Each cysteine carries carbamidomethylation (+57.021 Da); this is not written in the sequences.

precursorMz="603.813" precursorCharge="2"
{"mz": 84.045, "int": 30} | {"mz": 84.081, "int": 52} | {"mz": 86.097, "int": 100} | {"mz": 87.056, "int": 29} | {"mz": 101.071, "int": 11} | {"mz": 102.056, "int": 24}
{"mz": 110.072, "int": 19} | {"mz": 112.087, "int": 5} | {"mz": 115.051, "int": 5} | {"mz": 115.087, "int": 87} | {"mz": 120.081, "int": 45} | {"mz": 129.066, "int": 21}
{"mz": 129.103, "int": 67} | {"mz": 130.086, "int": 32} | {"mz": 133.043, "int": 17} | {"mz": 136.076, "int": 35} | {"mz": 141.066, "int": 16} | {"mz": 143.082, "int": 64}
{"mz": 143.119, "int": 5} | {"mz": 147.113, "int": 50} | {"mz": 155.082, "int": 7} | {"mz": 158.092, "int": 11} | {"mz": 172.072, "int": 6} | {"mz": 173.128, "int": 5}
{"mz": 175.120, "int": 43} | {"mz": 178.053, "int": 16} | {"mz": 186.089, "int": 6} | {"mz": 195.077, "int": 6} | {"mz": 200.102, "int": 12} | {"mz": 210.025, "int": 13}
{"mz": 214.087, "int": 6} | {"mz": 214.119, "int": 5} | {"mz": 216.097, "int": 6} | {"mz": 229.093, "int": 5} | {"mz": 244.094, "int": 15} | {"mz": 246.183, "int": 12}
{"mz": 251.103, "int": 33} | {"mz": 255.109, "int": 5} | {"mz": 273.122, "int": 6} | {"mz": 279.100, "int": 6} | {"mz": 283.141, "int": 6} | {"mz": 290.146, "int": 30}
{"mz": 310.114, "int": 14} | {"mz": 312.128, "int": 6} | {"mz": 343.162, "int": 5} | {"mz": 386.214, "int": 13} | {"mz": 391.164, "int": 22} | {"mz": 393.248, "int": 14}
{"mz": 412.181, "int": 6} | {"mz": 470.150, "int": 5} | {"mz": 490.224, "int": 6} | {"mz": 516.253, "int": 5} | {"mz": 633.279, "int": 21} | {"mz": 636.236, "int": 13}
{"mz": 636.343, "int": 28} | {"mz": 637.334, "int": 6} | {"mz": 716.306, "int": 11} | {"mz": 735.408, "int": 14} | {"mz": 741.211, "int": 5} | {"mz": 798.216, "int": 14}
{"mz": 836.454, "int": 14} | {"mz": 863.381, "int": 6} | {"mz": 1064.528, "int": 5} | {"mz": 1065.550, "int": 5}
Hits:
  AAGGNTVNEFVK	high
PTMs: none
Monoisotopic mass: 1205.6041 Da
Intensity explained: 52%
Bond coverage: 8 of 11
Observed mass: 1205.611 Da
Order taken from the database: G4-N5, N8-E9
Ions assigned:
a2: 115.087
y1-H2O: 129.103
b2: 143.082
imm. K-NH3: 84.081
y1: 147.113
imm. F: 120.081
y1-NH3: 130.086
imm. E-H2O: 84.045
imm. N: 87.056
y5: 636.343
imm. E: 102.056
int. NEF: 391.164
y7: 836.454
y3: 393.248
y6: 735.408
y2: 246.183
b3: 200.102
int. AGG: 186.089
int. GNT: 273.122
int. GGN: 229.093
int. VNE: 343.162
y10: 1064.528
int. GNT-H2O: 255.109

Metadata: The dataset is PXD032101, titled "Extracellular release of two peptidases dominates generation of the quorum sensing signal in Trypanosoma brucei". This sample is of Trypanosoma brucei origin. Sample details: material: culture supernatant (released proteins); medium: Creek's Minimal Medium without serum; time: stumpy form; extract: acetone-precipitated protein, in-gel trypsin digest. The enzyme used for digestion was trypsin. Measured on Q Exactive.